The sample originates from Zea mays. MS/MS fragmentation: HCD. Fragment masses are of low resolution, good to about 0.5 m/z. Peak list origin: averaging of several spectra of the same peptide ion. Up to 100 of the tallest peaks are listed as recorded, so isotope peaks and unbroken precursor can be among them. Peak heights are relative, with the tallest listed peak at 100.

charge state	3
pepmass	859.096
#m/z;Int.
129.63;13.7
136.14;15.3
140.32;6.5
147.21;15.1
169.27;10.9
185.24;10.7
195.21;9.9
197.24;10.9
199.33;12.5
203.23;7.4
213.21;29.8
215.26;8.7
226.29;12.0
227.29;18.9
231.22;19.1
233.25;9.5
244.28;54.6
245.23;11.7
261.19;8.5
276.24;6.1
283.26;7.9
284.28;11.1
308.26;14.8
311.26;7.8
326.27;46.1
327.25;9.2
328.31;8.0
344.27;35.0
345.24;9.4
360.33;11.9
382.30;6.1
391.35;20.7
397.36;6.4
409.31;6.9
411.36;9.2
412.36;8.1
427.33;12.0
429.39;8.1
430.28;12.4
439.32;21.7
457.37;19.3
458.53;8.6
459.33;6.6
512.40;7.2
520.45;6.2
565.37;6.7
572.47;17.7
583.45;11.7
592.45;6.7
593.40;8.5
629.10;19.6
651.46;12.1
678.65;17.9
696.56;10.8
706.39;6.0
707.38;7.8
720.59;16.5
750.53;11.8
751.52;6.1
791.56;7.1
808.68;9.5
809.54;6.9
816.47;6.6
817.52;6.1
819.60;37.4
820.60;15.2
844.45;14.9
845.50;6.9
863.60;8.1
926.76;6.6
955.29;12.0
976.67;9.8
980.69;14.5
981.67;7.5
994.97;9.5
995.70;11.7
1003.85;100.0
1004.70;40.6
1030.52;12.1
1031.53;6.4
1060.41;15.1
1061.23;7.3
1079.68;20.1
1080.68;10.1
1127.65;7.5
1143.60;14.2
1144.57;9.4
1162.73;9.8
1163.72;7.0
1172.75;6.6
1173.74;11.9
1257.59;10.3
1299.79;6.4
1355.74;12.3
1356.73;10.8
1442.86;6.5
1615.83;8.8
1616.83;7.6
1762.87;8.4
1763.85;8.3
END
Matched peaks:
* 147.21 = y1
* 244.28 = y2
* 391.35 = y3
* 520.45 = y4
* 651.46 = y5
* 750.53 = y6
* 863.60 = y7
* 976.67 = y8
* 1162.73 = y9
* 1299.79 = y10
* 926.76 = y14^2
* 955.29 = y15^2
* 1003.85 = y16^2
* 1060.41 = y17^2
* 816.47 = y20^3
* 231.22 = b2
* 344.27 = b3
* 457.37 = b4
* 226.29 = y2-H2O
* 227.29 = y2-NH3
* 213.21 = b2-H2O
* 439.32 = b4-H2O
* 791.56 = b13-H2O^2
* 203.23 = a2
* 429.39 = a4
* 696.56 = a7
* 326.27 = b3-H2O or y5^2
* 136.14 = immonium Y
* 751.52 = y6 13C
* 1163.72 = y9 13C
Best candidate: ETILLPGC[+57.0215]DYNHWLIVMEFPK (high, 99%)
Mods: carbamidomethylation on C8; Chemical formula: C120H179N27O32S2; Calculated mass: 2574.2651 Da; Backbone bonds with an ion: 17 of 20